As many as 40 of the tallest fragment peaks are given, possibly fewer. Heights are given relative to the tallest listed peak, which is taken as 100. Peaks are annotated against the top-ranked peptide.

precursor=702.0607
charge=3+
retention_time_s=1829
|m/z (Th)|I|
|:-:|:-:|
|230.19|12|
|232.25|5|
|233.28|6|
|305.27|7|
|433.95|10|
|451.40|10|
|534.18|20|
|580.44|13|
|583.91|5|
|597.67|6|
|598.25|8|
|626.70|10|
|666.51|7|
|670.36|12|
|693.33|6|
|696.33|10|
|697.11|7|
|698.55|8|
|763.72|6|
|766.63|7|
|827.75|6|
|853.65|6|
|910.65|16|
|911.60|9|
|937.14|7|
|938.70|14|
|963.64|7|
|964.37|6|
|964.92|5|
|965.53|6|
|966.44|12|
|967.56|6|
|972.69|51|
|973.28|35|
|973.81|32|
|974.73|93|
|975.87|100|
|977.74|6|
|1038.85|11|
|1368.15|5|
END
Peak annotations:
451.40: y1
580.44: y2
766.63: y4
853.65: y5
910.65: y6
433.95: b2^2
534.18: b4^2
598.25: b5^2
626.70: b6^2
670.36: b7^2
698.55: b8^2
827.75: b10^2
1038.85: y7 or a4
696.33: p-18^3
911.60: y6 13C
Leading candidate: [TMTpro]-K[TMTpro]EAEQGSGEEK[TMTpro]
Estimated probability: 0.99
Close rivals: none found
PTMs: a TMTpro tag on the N-terminus, a TMTpro tag on K1 and a TMTpro tag on K11; Cleavages seen: 8 of 10; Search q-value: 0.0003; Source protein: ATP-binding cassette sub-family F member 1 (Abcf1, Q6P542); Taxon: Mus musculus; Order not fixed by the main ion series: K1-E2, A3-E4

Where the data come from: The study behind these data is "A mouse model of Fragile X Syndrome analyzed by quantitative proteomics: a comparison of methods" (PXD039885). The sample was obtained from Mus musculus. The study compares seven quantitative proteomics strategies (label-free DDA, BoxCar, DIA, and several TMTpro methods including MS2, SPS-MS3, real-time search and complementary ion quantification) on cerebellum from wild type and Fmr1 knockout mice, a model of Fragile X Syndrome. Four biological replicates per genotype, each pooled from three mice, were prepared. In TMT runs all samples of both genotypes are multiplexed in one run. Sample conditions: material: cerebellum; tmt mix: wild type and Fmr1 knockout. The peptides result from digestion with trypsin. Precursors were fragmented using HCD; instrument: Orbitrap Eclipse. Low-resolution MS/MS; allow 0.5 m/z on fragment masses.